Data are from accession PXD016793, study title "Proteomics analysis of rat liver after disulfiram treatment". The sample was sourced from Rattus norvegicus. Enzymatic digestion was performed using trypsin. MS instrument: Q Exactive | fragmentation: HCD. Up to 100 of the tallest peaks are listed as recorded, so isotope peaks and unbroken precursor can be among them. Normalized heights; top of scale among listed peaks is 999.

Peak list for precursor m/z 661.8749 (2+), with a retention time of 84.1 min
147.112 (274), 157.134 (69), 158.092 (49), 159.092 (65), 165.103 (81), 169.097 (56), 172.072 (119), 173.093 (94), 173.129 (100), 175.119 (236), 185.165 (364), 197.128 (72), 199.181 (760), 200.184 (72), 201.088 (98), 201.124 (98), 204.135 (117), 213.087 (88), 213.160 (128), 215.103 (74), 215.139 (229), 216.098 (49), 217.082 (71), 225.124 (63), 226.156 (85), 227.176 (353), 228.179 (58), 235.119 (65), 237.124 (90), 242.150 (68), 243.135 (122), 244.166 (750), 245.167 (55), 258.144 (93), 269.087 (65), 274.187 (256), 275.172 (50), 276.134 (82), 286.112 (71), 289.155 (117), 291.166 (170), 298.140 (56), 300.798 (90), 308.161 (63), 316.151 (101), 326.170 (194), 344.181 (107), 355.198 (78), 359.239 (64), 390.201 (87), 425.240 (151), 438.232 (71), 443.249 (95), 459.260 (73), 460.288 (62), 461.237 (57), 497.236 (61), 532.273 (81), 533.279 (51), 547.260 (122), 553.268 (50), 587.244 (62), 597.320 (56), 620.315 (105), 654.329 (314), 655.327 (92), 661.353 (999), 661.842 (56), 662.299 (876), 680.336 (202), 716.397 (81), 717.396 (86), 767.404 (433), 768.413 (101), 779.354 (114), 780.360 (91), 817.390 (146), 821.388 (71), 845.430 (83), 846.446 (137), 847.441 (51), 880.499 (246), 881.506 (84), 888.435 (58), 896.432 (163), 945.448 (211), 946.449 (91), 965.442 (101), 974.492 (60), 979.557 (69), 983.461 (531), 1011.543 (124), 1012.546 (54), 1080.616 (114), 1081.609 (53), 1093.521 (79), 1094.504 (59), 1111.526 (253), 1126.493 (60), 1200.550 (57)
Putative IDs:
1. EITVILGAHDVR (confidence 99%)
Modifications: none | Theoretical neutral mass: 1321.7354 Da | Precursor error: -0.1 ppm | Share of listed intensity explained: 21% | Cleavages seen: 7 of 11 | Source protein: Mast cell protease 2 (Mcpt2, P00770) | Measured neutral mass: 1321.735 Da
Explained peaks:
| m/z | ion |
|---|---|
| 175.119 | y1 |
| 274.187 | y2 |
| 654.329 | y6 |
| 767.404 | y7 |
| 880.499 | y8 |
| 979.557 | y9 |
| 1080.616 | y10 |
| 243.135 | b2 |
| 344.181 | b3 |
| 443.249 | b4 |
| 158.092 | y1-NH3 |
| 225.124 | b2-H2O |
| 326.170 | b3-H2O |
| 425.240 | b4-H2O |
| 215.139 | a2 |
| 242.150 | int(LGA) |
| 655.327 | y6 M+1 |
| 768.413 | y7 M+1 |
| 881.506 | y8 M+1 |
Likely interfering peptide: VLQSEFC[+57.0215]TAIR, charge 2, m/z 662.34; its peaks: b2 213.160, y3 359.239, y4 460.288, y5 620.315, y7 896.432, b8 965.442, y8 983.461, y9 1111.526